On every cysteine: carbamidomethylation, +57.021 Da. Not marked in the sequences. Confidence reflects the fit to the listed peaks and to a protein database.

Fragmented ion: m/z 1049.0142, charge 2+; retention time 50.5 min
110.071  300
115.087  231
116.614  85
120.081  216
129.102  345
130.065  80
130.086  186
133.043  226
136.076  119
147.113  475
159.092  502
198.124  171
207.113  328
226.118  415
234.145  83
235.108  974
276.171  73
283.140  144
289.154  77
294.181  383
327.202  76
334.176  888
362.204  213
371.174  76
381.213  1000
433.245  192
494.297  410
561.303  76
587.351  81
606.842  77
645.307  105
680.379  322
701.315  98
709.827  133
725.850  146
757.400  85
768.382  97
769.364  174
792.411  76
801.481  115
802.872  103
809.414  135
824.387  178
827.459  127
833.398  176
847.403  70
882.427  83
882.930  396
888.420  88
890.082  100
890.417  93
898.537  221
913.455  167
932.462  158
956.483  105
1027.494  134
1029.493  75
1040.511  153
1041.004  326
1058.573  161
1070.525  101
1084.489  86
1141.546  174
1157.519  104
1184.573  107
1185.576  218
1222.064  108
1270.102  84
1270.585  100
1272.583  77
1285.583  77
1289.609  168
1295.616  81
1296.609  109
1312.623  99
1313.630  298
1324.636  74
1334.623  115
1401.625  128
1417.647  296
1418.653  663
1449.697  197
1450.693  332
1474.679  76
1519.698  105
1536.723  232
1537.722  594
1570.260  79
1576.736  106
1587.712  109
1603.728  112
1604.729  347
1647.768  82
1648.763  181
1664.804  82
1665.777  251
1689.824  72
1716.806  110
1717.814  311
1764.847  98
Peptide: AYVVQSHQNNFEWISFK (prob. 0.99)
Modifications: none; Molecular formula: C98H137N25O27; Calculated mass: 2096.0116 Da; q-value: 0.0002; Observed mass: 2096.014 Da; Termini: one end was not made by the enzyme; Order not shown by the fragments: A1-Y2
Annotated peaks:
y1: 147.113
y2: 294.181
y3: 381.213
y4: 494.297
y5: 680.379
y6: 809.414
y7: 956.483
y8: 1070.525
y9: 1184.573
y10: 1312.623
y11: 1449.697
y12: 1536.723
y14++: 882.427
b2: 235.108
b3: 334.176
b4: 433.245
b5: 561.303
b8: 913.455
b9: 1027.494
b10: 1141.546
b12: 1417.647
b13: 1603.728
b14: 1716.806
y1-H2O: 129.102
y1-NH3: 130.086
y2-H2O: 276.171
y10-NH3: 1295.616
y12-NH3: 1519.698
y13-NH3: 1647.768
y13-NH3++: 824.387
b11-H2O: 1270.585
a2: 207.113
internal VVQ: 327.202
immonium H: 110.071
immonium F: 120.081
immonium Y: 136.076
immonium W: 159.092
y10-NH3 isotope: 1296.609
y11 isotope: 1450.693

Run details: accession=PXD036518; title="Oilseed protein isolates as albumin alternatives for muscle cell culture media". Conditions of this sample: organism: Brassica napus; material: rapeseed protein isolate; extract: alkaline extraction, acid precipitation, soluble at pH 7.2, ultrafiltration 3 kDa. Proteolysis was carried out with trypsin. Measured on Orbitrap Exploris 480 (HCD).